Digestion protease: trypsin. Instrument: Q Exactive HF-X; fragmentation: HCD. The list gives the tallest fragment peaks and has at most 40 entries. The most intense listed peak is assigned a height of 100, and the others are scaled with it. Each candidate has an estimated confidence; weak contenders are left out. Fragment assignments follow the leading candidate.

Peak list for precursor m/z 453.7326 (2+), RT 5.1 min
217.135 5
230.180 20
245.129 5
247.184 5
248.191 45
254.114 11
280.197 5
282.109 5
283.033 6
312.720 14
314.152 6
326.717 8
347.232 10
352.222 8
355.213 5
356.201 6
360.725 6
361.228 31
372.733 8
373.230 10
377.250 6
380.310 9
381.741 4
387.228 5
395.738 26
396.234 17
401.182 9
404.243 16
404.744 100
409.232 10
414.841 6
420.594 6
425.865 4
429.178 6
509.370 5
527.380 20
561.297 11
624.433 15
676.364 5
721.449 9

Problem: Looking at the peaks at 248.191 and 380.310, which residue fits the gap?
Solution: That is a gap of 132.119, so it matches lysine (K) with a SILAC label (residue mass 132.120).

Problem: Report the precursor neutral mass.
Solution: In daltons, 905.451, from (m/z − 1.00728) × 2.

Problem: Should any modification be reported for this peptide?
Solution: Yes, modified as follows: phosphorylation on S2, a SILAC label on K5 and a SILAC label on K7.

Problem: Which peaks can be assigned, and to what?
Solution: 248.191 is y2 | 380.310 is y3 | 527.380 is y4 | 624.433 is y5 | 312.720 is y5 2+ | 283.033 is b2 | 230.180 is y2-H2O | 509.370 is y4-H2O | 347.232 is y6-H3PO4 2+ | 282.109 is b3-H3PO4 | 429.178 is b4-H3PO4 | 561.297 is b5-H3PO4 | 404.744 is prec-H3PO4 2+ | 217.135 is int PF-CO | 245.129 is int PF | 280.197 is int FK(+4.03) | 377.250 is int PFK(+4.03)

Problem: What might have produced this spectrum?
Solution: DS(+79.97)PFK(+4.03)PK(+4.03)
Match probability: 99%

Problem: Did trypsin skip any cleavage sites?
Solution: Zero missed sites.

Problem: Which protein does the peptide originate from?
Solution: Retinoblastoma-binding protein 5 (RBBP5, Q15291), residues 496 to 502.

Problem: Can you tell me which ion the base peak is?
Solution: The signal at m/z 404.744 is annotated prec-H3PO4 2+: the whole peptide after loss of phosphoric acid.

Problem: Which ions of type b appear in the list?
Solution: b2.